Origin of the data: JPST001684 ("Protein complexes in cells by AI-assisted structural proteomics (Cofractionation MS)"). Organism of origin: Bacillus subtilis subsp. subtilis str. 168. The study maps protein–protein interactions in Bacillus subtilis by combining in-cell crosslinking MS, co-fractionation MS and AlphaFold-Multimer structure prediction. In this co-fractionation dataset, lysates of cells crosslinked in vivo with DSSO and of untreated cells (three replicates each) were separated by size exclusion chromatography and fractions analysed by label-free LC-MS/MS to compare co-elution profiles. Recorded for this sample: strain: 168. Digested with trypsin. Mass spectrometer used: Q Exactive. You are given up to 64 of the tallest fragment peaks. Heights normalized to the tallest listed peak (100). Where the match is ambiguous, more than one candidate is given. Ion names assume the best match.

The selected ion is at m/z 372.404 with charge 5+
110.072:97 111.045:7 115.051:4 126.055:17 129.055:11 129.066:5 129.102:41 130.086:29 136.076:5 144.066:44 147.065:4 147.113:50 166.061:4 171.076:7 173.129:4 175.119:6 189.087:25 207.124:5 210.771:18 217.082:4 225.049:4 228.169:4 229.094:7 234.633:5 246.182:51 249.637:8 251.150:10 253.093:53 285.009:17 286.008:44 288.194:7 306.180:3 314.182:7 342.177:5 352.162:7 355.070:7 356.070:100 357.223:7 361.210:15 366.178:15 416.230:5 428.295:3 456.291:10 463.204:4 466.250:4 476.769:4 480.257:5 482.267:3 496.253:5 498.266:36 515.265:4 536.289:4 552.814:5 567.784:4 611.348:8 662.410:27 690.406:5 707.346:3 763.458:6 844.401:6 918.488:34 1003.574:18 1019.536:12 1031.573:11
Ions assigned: [(147.113, "y1 +K"), (246.182, "y2 +V"), (361.210, "y3 +D"), (498.266, "y4 +H"), (249.637, "y4++"), (611.348, "y5 +I"), (306.180, "y5++"), (476.769, "y10++"), (217.082, "b2 +DT"), (567.784, "b12++"), (129.102, "y1-H2O"), (130.086, "y1-NH3"), (228.169, "y2-H2O"), (480.257, "y4-H2O"), (763.458, "y7-H2O"), (536.289, "y11-H2O++"), (189.087, "a2"), (229.094, "int. GGGG"), (352.162, "int. HDV"), (357.223, "int. SLR"), (366.178, "int. IHD"), (456.291, "int. SLRV"), (463.204, "int. PHGGGG"), (110.072, "imm(H)")]
Possible identities:
1. DTSLRVPHGGGGIIHDVK (90%)
Modifications: none; Calculated mass: 1856.9857 Da; Bond coverage: 8 of 17; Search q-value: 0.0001; Protein match: DNA-directed RNA polymerase subunit beta (rpoB, P37870); Residues: 874-891; Protein's organism: Bacillus subtilis; Neutral mass: 1856.984 Da